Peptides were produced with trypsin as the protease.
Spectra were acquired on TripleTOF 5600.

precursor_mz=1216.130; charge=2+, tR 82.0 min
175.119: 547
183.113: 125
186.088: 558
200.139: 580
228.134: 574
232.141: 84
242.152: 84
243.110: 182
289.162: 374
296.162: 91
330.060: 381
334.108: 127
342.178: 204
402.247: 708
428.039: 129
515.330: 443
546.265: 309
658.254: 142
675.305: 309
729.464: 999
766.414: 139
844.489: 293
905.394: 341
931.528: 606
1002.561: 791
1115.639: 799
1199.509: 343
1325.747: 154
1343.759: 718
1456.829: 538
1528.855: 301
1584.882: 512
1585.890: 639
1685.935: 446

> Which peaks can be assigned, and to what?
y1 +R at 175.12; y2 +N at 289.16; y3 +I at 402.25; y4 +I at 515.33; y6 +LT at 729.46; y7 +D at 844.49; y8 +S at 931.53; y9 +A at 1002.56; y10 +L at 1115.64; y12 +EV at 1343.76; y13 +I at 1456.83; y15 +GA at 1584.88; y16 +T at 1685.94; b2 +NI at 228.13; b3 +N at 342.18; y12-H2O at 1325.75; b6-NH3 at 658.25; a2 at 200.14; internal NA at 186.09; internal GAI at 242.15; internal ADM(+15.99) at 334.11; y15 13C at 1585.89

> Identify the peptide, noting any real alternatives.
1. NINADM(+15.99)ATGAIEVLASDLTIINR: 0.99

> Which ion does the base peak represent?
The signal at m/z 729.464 is annotated y6: the last 6 residues (LTIINR), charge 1+.

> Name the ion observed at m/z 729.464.
m/z 729.464 is y6: the last 6 residues (LTIINR), charge 1+.

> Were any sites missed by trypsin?
Count: 0.